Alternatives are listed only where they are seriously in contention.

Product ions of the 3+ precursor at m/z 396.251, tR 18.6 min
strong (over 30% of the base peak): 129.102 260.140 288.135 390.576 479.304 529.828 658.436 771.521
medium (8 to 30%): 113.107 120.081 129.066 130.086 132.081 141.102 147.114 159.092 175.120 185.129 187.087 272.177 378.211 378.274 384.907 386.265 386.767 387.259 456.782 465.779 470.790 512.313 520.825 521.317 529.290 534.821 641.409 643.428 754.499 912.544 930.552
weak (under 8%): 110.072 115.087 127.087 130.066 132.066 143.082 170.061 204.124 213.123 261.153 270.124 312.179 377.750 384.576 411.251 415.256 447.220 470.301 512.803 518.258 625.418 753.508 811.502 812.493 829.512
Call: KTWIKRVQK
Chance of being right: 0.99
Alternative assignments: none in contention
Modified residues: none | Calculated monoisotopic mass: 1185.7346 Da | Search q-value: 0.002 | Protein match: Reticulocalbin-1 (RCN1, Q15293) | Protein positions: 105-113 | Organism: Homo sapiens | Residues whose order the peaks leave open: K5-Q8
Peaks accounted for:
* 147.11 = y1
* 658.44 = y5
* 771.52 = y6
* 386.27 = y6^2
* 479.30 = y7^2
* 529.83 = y8^2
* 520.83 = b8^2
* 129.10 = y1-H2O
* 130.09 = y1-NH3
* 641.41 = y5-NH3
* 754.50 = y6-NH3
* 377.75 = y6-NH3^2
* 470.79 = y7-NH3^2
* 521.32 = y8-NH3^2
* 213.12 = b2-NH3
* 512.31 = b8-NH3^2
* 390.58 = precursor-NH3^3
* 260.14 = TW-CO internal
* 270.12 = TW-H2O internal
* 288.14 = TW internal
* 159.09 = immonium W

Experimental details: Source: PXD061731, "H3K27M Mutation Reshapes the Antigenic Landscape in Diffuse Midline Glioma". The analysed material came from Homo sapiens. Sample conditions: strain: BT245; material: cells; genotype: H3K27M knockout (mutant H3F3A allele disrupted); health: diffuse midline glioma, H3K27-altered; treatment: untreated; medium: tumour stem medium; extract: HLA class I immunoprecipitation (W6/32). Peptides analyzed as is, no protease digest. Peptides were fragmented with HCD and the spectra were recorded on Orbitrap Exploris 480.